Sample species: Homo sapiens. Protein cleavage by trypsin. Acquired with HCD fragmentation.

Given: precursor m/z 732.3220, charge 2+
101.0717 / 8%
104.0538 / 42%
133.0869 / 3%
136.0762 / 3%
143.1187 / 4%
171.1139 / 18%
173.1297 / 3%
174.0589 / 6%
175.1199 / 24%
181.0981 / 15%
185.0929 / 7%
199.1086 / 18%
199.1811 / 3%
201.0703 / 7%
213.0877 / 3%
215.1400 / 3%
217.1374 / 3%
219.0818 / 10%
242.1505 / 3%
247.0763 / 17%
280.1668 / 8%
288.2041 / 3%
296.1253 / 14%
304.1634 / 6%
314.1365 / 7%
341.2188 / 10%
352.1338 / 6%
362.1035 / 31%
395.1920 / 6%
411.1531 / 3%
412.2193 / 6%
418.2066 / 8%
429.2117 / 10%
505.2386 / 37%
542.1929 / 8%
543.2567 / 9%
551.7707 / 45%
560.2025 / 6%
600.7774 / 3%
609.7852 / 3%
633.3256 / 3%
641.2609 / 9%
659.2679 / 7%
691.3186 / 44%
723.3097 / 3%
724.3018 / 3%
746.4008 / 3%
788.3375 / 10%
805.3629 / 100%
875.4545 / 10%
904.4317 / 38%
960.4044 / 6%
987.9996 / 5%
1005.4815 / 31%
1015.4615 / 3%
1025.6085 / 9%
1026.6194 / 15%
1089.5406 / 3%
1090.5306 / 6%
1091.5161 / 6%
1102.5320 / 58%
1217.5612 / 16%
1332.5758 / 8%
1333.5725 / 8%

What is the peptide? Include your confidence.
1. MDDPTVNWSNER - 0.90

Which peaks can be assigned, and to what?
104.0538 is imm M; 171.1139 is internal PT-CO; 175.1199 is y1; 181.0981 is internal PT-H2O; 185.0929 is internal DP-CO; 199.1086 is internal PT; 213.0877 is internal DP; 219.0818 is a2; 247.0763 is b2; 296.1253 is internal DPT-H2O; 304.1634 is y2; 314.1365 is internal DPT; 362.1035 is b3; 412.2193 is internal PTVN; 418.2066 is y3; 505.2386 is y4; 542.1929 is b5-H2O; 543.2567 is y9-NH3 2+; 551.7707 is y9 2+; 560.2025 is b5; 641.2609 is b6-H2O; 659.2679 is b6; 691.3186 is y5; 723.3097 is prec-H2O 2+; 788.3375 is y6-NH3; 805.3629 is y6; 904.4317 is y7; 1005.4815 is y8; 1102.5320 is y9; 1217.5612 is y10

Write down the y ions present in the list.
y1, y2, y3, y4, y5, y6, y7, y8, y9 and y10.

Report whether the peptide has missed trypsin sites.
It has none.

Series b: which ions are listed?
b2, b3, b5 and b6.

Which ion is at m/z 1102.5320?
m/z 1102.5320 is labelled y9, which refers to the last 9 residues (PTVNWSNER), charge 1+.